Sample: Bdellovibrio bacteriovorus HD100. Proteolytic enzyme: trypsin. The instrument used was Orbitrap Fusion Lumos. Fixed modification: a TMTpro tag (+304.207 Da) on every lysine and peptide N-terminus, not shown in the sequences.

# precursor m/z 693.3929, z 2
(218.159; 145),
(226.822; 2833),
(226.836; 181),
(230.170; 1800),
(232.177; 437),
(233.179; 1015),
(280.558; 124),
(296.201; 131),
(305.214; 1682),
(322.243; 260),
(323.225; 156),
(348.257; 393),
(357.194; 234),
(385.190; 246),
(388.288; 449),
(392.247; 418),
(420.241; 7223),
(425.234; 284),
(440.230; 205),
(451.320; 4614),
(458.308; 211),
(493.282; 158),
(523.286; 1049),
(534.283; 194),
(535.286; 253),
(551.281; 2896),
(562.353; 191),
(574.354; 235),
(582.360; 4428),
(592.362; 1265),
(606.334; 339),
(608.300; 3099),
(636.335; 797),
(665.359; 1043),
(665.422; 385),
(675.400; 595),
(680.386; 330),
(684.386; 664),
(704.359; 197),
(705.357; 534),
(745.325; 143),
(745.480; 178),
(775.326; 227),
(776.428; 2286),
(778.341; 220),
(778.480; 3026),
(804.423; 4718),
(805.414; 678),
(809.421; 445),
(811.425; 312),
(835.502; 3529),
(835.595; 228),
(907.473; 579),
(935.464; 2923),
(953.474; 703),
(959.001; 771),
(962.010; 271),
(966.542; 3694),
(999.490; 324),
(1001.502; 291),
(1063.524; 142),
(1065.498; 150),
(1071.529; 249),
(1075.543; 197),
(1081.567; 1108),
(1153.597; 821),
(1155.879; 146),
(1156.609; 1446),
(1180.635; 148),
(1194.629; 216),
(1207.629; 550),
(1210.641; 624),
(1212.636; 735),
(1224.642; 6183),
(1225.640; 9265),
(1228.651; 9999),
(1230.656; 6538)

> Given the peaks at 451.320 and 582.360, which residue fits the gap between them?
The observed gap, 131.040, agrees with the residue mass of methionine (M), 131.040.

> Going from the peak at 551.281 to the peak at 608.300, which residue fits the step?
The peaks are 57.019 apart, matching glycine (G) with residue mass 57.021.

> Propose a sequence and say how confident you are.
1. DMGPVMK [99%]

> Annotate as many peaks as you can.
{"305.214": "tag ion", "385.190": "internal MGPV", "392.247": "a1", "420.241": "b1", "451.320": "y1", "523.286": "a2", "551.281": "b2", "582.360": "y2", "608.300": "b3", "684.386": "prec-H2O 2+", "705.357": "b4", "776.428": "a5", "778.480": "y4", "804.423": "b5", "835.502": "y5", "907.473": "a6", "935.464": "b6", "966.542": "y6"}

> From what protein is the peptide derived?
Glutamyl-tRNA amidotransferase (Bd0240, Q6MR59), residues 118 to 124.

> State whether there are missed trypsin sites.
None.

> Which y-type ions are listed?
y1, y2, y4, y5 and y6.

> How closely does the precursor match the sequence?
m/z (calc) = 693.3925; error = +0.6 ppm.